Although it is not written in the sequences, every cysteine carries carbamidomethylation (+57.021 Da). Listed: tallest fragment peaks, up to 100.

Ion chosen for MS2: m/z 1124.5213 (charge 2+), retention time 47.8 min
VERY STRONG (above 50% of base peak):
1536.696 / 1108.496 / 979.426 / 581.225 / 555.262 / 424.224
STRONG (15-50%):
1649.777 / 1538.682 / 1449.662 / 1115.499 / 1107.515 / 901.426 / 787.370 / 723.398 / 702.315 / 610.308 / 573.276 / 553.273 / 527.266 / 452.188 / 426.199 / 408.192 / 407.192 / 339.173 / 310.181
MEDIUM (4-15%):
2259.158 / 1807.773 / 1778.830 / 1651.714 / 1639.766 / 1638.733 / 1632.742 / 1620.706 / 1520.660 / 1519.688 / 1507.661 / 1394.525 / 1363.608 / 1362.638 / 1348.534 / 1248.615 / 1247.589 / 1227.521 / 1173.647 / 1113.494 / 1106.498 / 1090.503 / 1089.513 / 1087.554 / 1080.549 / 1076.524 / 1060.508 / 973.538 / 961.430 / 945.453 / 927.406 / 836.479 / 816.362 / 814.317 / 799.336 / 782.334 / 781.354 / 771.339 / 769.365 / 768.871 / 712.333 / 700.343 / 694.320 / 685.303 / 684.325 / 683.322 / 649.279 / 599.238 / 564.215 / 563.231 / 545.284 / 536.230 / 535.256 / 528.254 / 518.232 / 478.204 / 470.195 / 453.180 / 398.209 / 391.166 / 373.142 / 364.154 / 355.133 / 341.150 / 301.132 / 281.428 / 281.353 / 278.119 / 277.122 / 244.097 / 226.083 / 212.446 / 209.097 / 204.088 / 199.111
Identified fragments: {"y2 +YK": 310.181, "y3 +N": 424.224, "y4 +W": 610.308, "y5 +L": 723.398, "y6 +L": 836.479, "y7 +H": 973.538, "y8 +N": 1087.554, "y9 +C": 1247.589, "y10 +D": 1362.638, "y11 +S": 1449.662, "y12 +S": 1536.696, "y12^2": 768.871, "y13 +I": 1649.777, "y14 +E": 1778.830, "b4": 470.195, "b5 +E": 599.238, "b6 +I": 712.333, "b7 +S": 799.336, "b14": 1638.733, "y3-NH3": 407.192, "y12-NH3": 1519.688, "y13-NH3": 1632.742, "b2-H2O": 209.097, "b4-H2O": 452.188, "b5-H2O": 581.225, "b6-H2O": 694.320, "b7-H2O": 781.354, "b7-NH3": 782.334, "b12-H2O": 1394.525, "b14-H2O": 1620.706, "b15-NH3": 1807.773, "b16-NH3^2": 961.430, "a2": 199.111, "a6": 684.325, "p-H2O^2": 1115.499, "internal-PEN": 341.150, "internal-ENE": 373.142}
Likeliest peptide: EPENEISSDCNHLLWNYK 0.99
Cleavages seen: 13 of 17; Species: Homo sapiens; Measured neutral mass: 2247.028 Da; Stretches of unproven order: E1-N4, Y17-K18

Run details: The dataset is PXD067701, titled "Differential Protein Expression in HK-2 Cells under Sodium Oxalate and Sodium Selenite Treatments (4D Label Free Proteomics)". Sample: Homo sapiens. Experimental condition: strain: HK-2; material: cells; treatment: sodium oxalate. The enzyme used for digestion was trypsin. Spectra from Q Exactive, fragmentation method HCD.